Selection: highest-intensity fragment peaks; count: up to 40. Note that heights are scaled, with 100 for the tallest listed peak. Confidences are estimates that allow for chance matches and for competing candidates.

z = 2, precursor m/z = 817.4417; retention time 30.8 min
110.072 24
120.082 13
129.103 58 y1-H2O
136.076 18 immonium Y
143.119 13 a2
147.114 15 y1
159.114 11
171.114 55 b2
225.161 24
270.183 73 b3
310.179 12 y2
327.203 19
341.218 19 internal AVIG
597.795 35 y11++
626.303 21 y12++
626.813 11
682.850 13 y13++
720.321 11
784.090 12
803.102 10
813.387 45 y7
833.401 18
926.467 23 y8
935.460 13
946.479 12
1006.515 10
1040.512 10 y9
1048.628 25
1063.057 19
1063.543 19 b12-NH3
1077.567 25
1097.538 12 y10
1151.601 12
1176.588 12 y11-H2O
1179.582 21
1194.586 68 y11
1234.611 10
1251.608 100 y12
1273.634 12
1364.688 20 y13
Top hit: VAVIGPGNIGSDLMYK
Match confidence: 99%
Next best: none in contention
PTMs: none
Elemental formula: C73H120N18O22S
Calculated mass: 1632.8545 Da
Error: +8.8 ppm
Explained intensity: 67%
Bond coverage: 10 of 15
Species: Acididesulfobacillus acetoxydans
Residues whose order the peaks leave open: V1-A2, G10-M14
Probably co-isolated: AYTTRVGEGPFPTELLEETGER (3+, m/z 818.07): 720.32 -> y6, 833.40 -> y7, 935.46 -> b9, 1179.58 -> b11, 1273.63 -> y11

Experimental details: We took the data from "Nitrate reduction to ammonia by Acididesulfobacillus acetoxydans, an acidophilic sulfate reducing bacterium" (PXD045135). This one is from Acididesulfobacillus acetoxydans. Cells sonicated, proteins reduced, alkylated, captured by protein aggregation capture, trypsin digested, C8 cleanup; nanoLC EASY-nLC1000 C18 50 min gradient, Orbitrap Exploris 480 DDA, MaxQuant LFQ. Sample conditions: strain: DSM 29876; material: cells; medium: anoxic basal medium with glycerol and yeast extract; time: mid-exponential phase; treatment: nitrate as electron acceptor (20 mM nitrate). Peptides were produced with trypsin as the protease. The instrument was Orbitrap Exploris 480, and the fragmentation method was HCD.